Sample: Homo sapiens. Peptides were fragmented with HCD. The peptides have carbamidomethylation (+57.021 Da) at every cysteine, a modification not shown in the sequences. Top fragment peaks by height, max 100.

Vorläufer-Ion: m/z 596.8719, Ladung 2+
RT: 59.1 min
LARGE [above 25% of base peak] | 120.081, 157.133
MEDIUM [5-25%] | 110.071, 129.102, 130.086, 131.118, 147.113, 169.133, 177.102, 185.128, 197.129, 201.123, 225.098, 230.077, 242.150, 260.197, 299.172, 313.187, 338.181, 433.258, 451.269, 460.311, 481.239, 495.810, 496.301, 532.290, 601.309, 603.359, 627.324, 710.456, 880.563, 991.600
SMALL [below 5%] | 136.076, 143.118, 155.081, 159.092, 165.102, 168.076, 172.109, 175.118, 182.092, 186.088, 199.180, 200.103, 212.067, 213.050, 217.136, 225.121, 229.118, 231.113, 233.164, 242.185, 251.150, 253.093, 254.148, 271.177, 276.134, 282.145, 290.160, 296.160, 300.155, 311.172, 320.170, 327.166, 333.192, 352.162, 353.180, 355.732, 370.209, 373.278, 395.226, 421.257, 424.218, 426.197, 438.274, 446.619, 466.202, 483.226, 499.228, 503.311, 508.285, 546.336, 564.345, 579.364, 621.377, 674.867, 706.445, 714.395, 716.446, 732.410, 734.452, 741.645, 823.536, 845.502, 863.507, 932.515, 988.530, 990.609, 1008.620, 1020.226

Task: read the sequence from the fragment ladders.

Precursor: m/z 596.8719; charge: 2+; neutral mass: 1191.729 Da.

The y-ion series, read from the C-terminus, with a start of 19.018 (water plus a proton):
y1 147.113: +128.095 = K
y2 260.197: +113.084 = L/I
y3 373.278: +113.081 = L/I
y4 460.311: +87.033 = S
y6 710.456: +250.145 = tentatively H + L/I, order unknown
y7 823.536: +113.080 = L/I
y8 880.563: +57.027 = G
y9 1008.620: +128.057 = Q
Difference between MH+ and the last y ion: 184.12 = tentatively A + L/I, order unknown

The b series is read from the N-terminus and starts from a proton (1.007):
b2 185.128: +184.121 = tentatively A + L/I, order unknown
b3 313.187: +128.059 = Q
b4 370.209: +57.022 = G

Reading, N- to C-terminus: [184.121]QGL[250.145]SLLK (unresolved stretches are given as masses). Leu and Ile weigh the same, so both are written L.

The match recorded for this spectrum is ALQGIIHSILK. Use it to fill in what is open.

184.121 Da is AL, whose residues add up to 184.121.
250.145 Da is IH, whose residues add up to 250.143.
Calculated mass 1191.734 Da; observed 1191.729 Da.

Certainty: 0.99
Ion assignments: 147.113 -> y1 | 260.197 -> y2 | 373.278 -> y3 | 460.311 -> y4 | 710.456 -> y6 | 355.732 -> y6++ | 823.536 -> y7 | 880.563 -> y8 | 1008.620 -> y9 | 185.128 -> b2 | 313.187 -> b3 | 370.209 -> b4 | 129.102 -> y1-H2O | 130.086 -> y1-NH3 | 242.185 -> y2-H2O | 579.364 -> y5-H2O | 990.609 -> y9-H2O | 991.600 -> y9-NH3 | 495.810 -> y9-H2O++ | 496.301 -> y9-NH3++ | 296.160 -> b3-NH3 | 353.180 -> b4-NH3 | 157.133 -> a2 | 299.172 -> int. LQG | 320.170 -> int. IHS-H2O | 338.181 -> int. IHS | 421.257 -> int. GIIH | 451.269 -> int. IIHS | 110.071 -> Imm-H